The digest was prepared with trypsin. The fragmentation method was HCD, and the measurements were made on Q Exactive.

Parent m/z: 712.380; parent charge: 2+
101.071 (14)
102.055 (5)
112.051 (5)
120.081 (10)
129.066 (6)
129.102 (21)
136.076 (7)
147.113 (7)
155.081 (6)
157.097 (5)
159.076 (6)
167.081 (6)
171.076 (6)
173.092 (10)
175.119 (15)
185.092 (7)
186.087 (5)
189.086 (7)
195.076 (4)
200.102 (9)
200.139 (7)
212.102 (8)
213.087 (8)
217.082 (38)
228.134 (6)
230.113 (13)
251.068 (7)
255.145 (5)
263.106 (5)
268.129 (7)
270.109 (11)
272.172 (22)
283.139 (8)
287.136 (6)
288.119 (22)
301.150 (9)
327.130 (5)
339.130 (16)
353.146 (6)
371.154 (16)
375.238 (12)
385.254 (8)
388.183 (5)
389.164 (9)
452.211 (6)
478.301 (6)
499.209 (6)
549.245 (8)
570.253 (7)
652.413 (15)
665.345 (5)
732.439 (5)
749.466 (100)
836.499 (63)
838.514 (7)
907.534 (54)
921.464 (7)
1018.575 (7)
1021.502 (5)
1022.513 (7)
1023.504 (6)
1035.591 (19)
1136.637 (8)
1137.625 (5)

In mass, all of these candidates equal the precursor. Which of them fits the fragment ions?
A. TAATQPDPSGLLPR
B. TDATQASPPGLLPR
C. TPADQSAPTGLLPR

The answer is B, TDATQASPPGLLPR.

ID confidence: 0.99
What each peak is: imm Q = 101.071 | internal PG = 155.081 | internal SP-CO = 157.097 | internal AS = 159.076 | internal SP-H2O = 167.081 | internal AT = 173.092 | y1 = 175.119 | internal SP = 185.092 | a2 = 189.086 | internal QA = 200.102 | internal TQ-H2O = 212.102 | b2 = 217.082 | internal TQ = 230.113 | y2-NH3 = 255.145 | b3-H2O = 270.109 | y2 = 272.172 | internal ATQ-H2O = 283.139 | internal QAS = 287.136 | b3 = 288.119 | internal ATQ = 301.150 | b4-H2O = 371.154 | y7++ = 375.238 | y3 = 385.254 | internal TQAS = 388.183 | b4 = 389.164 | internal PPGLL = 478.301 | b5-H2O = 499.209 | b6-H2O = 570.253 | y6 = 652.413 | y7-NH3 = 732.439 | y7 = 749.466 | y8 = 836.499 | y9 = 907.534 | y10-NH3 = 1018.575 | b11-H2O = 1021.502 | y10 = 1035.591 | y11 = 1136.637